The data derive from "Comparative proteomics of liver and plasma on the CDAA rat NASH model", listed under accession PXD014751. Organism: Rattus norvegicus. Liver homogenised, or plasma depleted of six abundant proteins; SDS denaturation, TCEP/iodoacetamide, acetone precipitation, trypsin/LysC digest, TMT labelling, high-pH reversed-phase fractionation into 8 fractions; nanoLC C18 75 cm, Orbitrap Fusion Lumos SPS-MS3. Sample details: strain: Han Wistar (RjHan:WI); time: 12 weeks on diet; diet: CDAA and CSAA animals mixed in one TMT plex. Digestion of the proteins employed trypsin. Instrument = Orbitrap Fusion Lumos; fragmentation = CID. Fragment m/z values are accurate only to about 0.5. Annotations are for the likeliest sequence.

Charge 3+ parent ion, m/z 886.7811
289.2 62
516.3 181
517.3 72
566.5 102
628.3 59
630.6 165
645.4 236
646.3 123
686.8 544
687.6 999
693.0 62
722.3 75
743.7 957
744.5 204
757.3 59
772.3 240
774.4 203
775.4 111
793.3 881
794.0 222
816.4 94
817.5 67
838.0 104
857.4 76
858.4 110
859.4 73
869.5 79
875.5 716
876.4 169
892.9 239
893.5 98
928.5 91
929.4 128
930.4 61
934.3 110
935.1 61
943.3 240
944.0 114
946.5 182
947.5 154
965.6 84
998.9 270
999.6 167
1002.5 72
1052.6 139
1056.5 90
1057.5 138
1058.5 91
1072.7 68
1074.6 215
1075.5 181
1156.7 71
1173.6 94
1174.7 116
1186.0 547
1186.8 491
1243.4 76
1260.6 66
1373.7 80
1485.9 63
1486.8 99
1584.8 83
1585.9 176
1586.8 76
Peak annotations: {"y4": 516.3, "y4 13C": 517.3, "b8^2+": 566.5, "y5-NH3": 628.3, "y5": 645.4, "y5 13C": 646.3, "b10^2+": 686.8, "b11^2+": 743.7, "y6-NH3": 757.3, "y6": 774.4, "y6 13C": 775.4, "b12^2+": 793.3, "b6": 816.4, "y7-NH3": 858.4, "y7-NH3 13C": 859.4, "y7": 875.5, "y7 13C": 876.4, "b14^2+": 892.9, "y8-H2O": 928.5, "y8-NH3": 929.4, "y8-NH3 13C": 930.4, "b15^2+": 943.3, "y8": 946.5, "b7": 1002.5, "y9-H2O": 1056.5, "y9-NH3": 1057.5, "y9-NH3 13C": 1058.5, "y9": 1074.6, "y9 13C": 1075.5, "y10-NH3": 1156.7, "y10": 1173.6, "b19^2+": 1186.0, "b11": 1485.9, "b12": 1584.8}
Leading candidate: (+229.16)-SGEANQWEQLLVQATEENLNR 0.99
Chemical formula: C110[13C]4H181N32[15N]O40 | Calculated mass: 2657.3248 Da | Explained intensity: 60% | Bond coverage: 12 of 20 | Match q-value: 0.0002 | Organism: Rattus norvegicus | Measured neutral mass: 2657.321 Da | Residues the ladder does not order: S1-Q6, Q9-L10, N18-L19, N20-R21